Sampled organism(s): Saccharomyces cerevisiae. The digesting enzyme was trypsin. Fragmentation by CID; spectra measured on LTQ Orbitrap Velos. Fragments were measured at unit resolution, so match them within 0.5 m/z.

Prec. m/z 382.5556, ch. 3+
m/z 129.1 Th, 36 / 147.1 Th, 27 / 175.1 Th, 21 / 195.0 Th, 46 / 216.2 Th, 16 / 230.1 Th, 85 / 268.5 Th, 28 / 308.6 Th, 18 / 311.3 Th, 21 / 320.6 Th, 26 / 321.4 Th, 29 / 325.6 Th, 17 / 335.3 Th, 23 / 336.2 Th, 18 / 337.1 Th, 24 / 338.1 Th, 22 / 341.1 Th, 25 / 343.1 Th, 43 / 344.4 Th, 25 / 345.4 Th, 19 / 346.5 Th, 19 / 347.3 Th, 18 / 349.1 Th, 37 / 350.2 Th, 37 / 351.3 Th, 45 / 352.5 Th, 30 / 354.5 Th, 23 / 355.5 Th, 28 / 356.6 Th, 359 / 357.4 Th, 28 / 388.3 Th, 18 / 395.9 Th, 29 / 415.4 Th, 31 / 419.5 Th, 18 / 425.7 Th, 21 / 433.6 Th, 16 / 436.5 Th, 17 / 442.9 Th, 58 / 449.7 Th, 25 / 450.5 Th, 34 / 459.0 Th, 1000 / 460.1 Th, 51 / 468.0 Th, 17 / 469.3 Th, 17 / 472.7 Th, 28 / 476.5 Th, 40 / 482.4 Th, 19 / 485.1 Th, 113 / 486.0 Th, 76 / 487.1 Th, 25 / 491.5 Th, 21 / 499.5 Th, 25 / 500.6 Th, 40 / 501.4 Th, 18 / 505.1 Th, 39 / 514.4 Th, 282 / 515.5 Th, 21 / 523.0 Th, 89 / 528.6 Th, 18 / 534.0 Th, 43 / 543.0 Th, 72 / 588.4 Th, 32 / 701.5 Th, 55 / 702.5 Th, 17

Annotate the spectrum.
- y1+, 147.1
- y5+, 588.4
- y6+, 701.5
- y6++, 351.3
- y7++, 415.4
- y8++, 459.0
- y9++, 523.0
- b2+, 230.1
- y6+ 13C, 702.5

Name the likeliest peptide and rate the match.
TQSKLEALQK
Est. probability: 0.99

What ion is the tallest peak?
m/z 459.0 = y8++; the last 8 residues (SKLEALQK), charge 2+.